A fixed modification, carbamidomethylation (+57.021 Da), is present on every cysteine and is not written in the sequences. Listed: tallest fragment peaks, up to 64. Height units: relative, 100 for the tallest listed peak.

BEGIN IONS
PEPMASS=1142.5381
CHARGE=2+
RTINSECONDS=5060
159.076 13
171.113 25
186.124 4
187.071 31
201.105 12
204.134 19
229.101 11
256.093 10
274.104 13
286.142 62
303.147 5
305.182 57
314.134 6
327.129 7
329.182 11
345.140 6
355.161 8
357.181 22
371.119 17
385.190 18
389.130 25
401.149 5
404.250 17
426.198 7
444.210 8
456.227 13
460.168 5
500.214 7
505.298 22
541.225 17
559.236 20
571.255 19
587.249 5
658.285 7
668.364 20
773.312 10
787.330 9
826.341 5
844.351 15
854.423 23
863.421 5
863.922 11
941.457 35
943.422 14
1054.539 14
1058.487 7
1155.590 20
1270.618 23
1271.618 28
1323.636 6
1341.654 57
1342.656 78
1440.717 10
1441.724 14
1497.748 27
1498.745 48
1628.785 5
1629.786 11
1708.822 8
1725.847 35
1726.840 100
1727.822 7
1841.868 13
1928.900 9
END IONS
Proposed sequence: AVDASDPMGVADTLSGEYTVTGK
Reliability: 0.99
Molecular formula: C96H154N24O38S
Theoretical neutral mass: 2283.0577 Da
Precursor mass error: +1.7 ppm
Explained intensity: 76%
Cleavages seen: 19 of 22
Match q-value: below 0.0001
Neutral mass: 2283.062 Da
Residues whose order the peaks leave open: A1-V2, G16-E17, G22-K23
Assigned peaks:
159.076 int AS
171.113 b2
186.124 y2-H2O
187.071 int DA
201.105 int PM-CO
204.134 y2
229.101 int PM
256.093 int DAS-H2O
274.104 int DAS
286.142 b3
305.182 y3
329.182 a4
357.181 b4
385.190 int PMGV
389.130 int DASD
401.149 int DPMG
404.250 y4
426.198 b5-H2O
444.210 b5
456.227 int PMGVA
505.298 y5
541.225 b6-H2O
559.236 b6
571.255 int PMGVAD
668.364 y6
787.330 b8
826.341 b9-H2O
844.351 b9
854.423 y8
863.421 y17++
941.457 y9
943.422 b10
1054.539 y10
1155.590 y11
1270.618 y12
1271.618 y12 isotope
1323.636 y13-H2O
1341.654 y13
1342.656 y13 isotope
1440.717 y14
1441.724 y14 isotope
1497.748 y15
1628.785 y16
1708.822 y17-NH3
1725.847 y17

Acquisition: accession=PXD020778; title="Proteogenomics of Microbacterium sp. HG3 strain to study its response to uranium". The sample under study is from Microbacterium sp. The proteins had been digested by trypsin. The instrument used was Q Exactive HF.